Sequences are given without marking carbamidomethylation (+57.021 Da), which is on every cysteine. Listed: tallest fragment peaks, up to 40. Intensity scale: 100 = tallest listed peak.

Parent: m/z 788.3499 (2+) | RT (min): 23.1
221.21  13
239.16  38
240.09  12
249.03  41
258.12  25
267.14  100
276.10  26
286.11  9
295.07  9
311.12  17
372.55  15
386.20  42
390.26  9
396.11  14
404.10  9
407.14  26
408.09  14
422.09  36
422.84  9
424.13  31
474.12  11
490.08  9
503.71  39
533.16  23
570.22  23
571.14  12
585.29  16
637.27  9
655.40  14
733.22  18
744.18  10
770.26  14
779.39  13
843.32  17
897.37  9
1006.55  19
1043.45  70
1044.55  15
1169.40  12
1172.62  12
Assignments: 239.16 -> a2, 249.03 -> b2-H2O, 258.12 -> y2-H2O, 267.14 -> b2, 276.10 -> y2, 386.20 -> b3-H2O, 404.10 -> b3, 407.14 -> y3, 422.09 -> b7^2, 503.71 -> b8^2, 533.16 -> b4, 570.22 -> y4, 585.29 -> b9^2, 655.40 -> y10^2, 733.22 -> y5, 744.18 -> b6, 779.39 -> parent-H2O^2, 843.32 -> b7, 1043.45 -> y8, 1044.55 -> y8 M+1, 1169.40 -> b9, 1172.62 -> y9
Best candidate: HEHEPNVYYMEK 99%
Chemical formula: C70H98N18O22S; Calculated mass: 1574.6824 Da; Precursor mass error: +1.8 ppm; Matched intensity: 73%; Bond coverage: 8 of 11; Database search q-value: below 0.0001; Protein match: Uncharacterized isochorismatase family protein PncA (pncA, O32091); Residues whose order the peaks leave open: H1-E2, P5-N6, E11-K12

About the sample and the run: The sample material stems from Bacillus subtilis subsp. subtilis NCIB 3610 = ATCC 6051 = DSM 10. Conditions of this sample: strain: NCIB 3610; material: pellicle biofilm cells; time: 28 h. enzyme=trypsin. Which fragmentation method? HCD. Fragment masses are of low resolution, good to about 0.5 m/z.